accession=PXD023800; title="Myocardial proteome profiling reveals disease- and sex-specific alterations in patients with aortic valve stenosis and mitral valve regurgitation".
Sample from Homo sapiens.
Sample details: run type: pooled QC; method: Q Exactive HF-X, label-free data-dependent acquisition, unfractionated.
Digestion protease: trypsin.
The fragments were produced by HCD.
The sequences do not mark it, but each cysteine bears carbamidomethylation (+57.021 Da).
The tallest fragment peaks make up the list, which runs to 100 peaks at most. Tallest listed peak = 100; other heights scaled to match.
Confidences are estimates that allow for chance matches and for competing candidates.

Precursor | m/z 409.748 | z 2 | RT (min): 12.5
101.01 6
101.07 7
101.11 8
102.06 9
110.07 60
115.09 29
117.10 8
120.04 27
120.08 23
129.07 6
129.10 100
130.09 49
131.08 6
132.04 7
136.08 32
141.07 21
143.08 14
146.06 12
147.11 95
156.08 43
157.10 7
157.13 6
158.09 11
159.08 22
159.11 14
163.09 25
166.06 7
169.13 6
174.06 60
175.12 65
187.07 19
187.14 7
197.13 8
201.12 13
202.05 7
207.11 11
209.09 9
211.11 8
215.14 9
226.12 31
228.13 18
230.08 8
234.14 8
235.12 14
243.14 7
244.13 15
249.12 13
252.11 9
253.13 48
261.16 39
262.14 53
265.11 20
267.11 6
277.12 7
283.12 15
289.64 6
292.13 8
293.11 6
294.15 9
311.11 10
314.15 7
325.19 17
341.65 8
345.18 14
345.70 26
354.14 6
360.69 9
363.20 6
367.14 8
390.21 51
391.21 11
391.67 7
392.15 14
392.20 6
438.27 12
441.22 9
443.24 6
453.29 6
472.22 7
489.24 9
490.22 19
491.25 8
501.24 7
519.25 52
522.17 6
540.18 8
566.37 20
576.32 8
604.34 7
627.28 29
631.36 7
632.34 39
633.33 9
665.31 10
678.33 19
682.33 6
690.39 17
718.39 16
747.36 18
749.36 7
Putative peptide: KPQVLPH
Match confidence: tentative, 40%
Precursor neutral mass: 817.481 Da
Fragment annotation: y1 156.08, y2 253.13, y6 690.39, y6²⁺ 345.70, b4 453.29, b5 566.37, y5-NH3 576.32, a1 101.11, imm. Q 101.07, imm. H 110.07